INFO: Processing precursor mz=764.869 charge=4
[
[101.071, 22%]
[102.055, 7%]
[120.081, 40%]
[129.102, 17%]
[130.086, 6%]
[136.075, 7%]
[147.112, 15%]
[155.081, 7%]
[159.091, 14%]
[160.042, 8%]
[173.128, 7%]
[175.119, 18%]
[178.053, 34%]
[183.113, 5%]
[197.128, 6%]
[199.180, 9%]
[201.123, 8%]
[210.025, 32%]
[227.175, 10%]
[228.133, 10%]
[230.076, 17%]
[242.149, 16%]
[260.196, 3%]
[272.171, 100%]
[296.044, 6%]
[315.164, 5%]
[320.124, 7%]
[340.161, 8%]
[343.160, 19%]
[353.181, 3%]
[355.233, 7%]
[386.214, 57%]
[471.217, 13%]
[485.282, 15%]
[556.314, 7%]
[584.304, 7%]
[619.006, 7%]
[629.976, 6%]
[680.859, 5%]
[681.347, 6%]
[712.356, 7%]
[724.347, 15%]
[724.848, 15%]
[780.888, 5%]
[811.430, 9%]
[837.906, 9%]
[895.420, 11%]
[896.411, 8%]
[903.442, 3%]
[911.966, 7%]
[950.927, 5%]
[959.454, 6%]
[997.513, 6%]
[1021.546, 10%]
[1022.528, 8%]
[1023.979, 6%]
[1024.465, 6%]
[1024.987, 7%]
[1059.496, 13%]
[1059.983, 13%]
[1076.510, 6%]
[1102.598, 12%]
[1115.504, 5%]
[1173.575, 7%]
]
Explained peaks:
y1+	147.11
y2+	260.20
y12++	724.35
y13++	780.89
y14++	837.91
y15++	895.42
y16++	959.45
y17++	1023.98
y18++	1059.50
b2+	230.08
b3+	343.16
b4+	471.22
b5+	584.30
b6+	712.36
b7+	811.43
y1-H2O+	129.10
y1-NH3+	130.09
y9-NH3+	1173.58
y16-NH3++	950.93
a3+	315.16
int LQL	355.23
Q immonium	101.07
E immonium	102.06
y12++ isotope	724.85
Best hit: NDLQLQVQAEQDNLADAEERC[+57.0215]DQLIK, 99%
Modifications: carbamidomethylation on C21 | Elemental formula: C125H206N38O49S | Bonds covered: 15 of 25 | Measured neutral mass: 3055.447 Da

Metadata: Species in the dataset: Homo sapiens and Mus musculus. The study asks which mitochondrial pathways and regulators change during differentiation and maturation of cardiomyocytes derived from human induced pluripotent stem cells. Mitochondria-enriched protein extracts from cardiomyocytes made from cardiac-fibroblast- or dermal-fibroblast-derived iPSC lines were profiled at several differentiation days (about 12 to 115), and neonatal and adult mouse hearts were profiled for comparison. The sample: material: heart; time: neonatal (postnatal day 1); extract: mitochondria-enriched protein extract. Enzymatic digestion was performed using trypsin. The mass spectrometer was Q Exactive.